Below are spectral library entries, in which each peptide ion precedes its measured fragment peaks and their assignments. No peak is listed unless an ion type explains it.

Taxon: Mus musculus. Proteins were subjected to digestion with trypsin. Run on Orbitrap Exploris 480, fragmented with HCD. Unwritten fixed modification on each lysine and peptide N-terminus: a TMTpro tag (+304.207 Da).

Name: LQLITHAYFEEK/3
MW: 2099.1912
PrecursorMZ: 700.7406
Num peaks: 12
120.081 999 imm. F
136.076 525 imm. Y
305.215 471 whole tag
390.305 100 a1
418.300 425 b1
451.322 691 y1
546.360 224 b2
659.446 292 b3
709.407 100 y3
772.528 122 b4
873.577 225 b5
1019.541 114 y5
Posterior probability: 99%

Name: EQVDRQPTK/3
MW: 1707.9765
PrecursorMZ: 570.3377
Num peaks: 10
305.216 313 whole tag
434.260 491 b1
451.323 308 y1
466.764 463 b5++
467.298 937 y5++
552.371 352 y2
562.320 405 b2
649.425 999 y3
661.390 353 b3
760.458 196 y4-NH3
Posterior probability: 99%

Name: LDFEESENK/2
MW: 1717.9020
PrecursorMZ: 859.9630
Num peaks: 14
305.217 560 whole tag
390.307 148 a1
418.303 194 b1
451.323 999 y1
533.329 450 b2
565.367 147 y2
652.401 116 a3
694.411 101 y3
781.446 212 y4
809.443 209 b4
892.477 87 y5-H2O
910.491 105 y5
938.485 199 b5
1154.562 87 b7
Posterior probability: 99%

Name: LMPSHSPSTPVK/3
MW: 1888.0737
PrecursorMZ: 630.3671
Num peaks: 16
272.125 141 int. SPS
324.226 134 y3++
418.300 399 b1
426.742 160 b5-H2O++
435.747 157 b5++
451.322 544 y1
479.264 172 b6++
549.341 658 b2
550.391 145 y2
647.444 999 y3
705.432 145 a4
715.416 228 b4-H2O
733.427 677 b4
870.486 115 b5
932.577 237 y6
957.520 109 b6
Posterior probability: 99%

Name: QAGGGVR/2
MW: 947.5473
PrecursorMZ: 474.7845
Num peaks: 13
158.094 297 y1-NH3
175.120 999 y1
257.163 123 y2-NH3
271.142 111 int. GGGV
305.216 145 whole tag
314.185 199 y3-NH3
428.229 124 y5-NH3
433.276 231 b1
499.267 126 y6-NH3
516.293 235 y6
561.337 107 b3
618.359 124 b4
675.380 674 b5
Posterior probability: 98%